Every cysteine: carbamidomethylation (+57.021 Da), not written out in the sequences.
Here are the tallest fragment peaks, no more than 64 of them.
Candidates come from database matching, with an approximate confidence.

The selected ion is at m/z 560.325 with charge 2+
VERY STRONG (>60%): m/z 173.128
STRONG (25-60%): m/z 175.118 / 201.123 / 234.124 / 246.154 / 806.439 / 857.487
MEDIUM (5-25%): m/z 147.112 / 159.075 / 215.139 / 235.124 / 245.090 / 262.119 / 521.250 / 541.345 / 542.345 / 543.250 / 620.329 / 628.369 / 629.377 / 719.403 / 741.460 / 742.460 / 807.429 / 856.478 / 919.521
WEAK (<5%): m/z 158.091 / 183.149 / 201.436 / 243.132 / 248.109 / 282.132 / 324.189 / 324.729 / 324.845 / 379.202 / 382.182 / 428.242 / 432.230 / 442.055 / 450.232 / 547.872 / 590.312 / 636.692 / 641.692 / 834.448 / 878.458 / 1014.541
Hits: {"SILSVGIATMK": 0.99}
Modifications: none
Calculated mass: 1118.6369 Da
Share of listed intensity explained: 46%
Backbone bonds with an ion: 7 of 10
Species: Caenorhabditis elegans
Neutral mass: 1118.635 Da
Order taken from the database: S1-I2, G6-I7, T9-M10
Peak assignments: 147.112 = y1, 379.202 = y3, 450.232 = y4, 620.329 = y6, 719.403 = y7, 806.439 = y8, 919.521 = y9, 201.123 = b2, 741.460 = b8, 432.230 = y4-H2O, 173.128 = a2

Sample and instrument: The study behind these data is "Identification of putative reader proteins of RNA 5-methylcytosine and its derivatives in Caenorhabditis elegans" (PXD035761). Sample from Caenorhabditis elegans. Conditions of this sample: material: whole worm lysate, RNA bait pulldown; time: gravid adult; medium: NGM plates with E. coli HB101. Digestion enzyme: trypsin. For these measurements the instrument was Q Exactive. Multiply charged fragments may be listed at their singly charged m/z, since the data were charge-deconvoluted.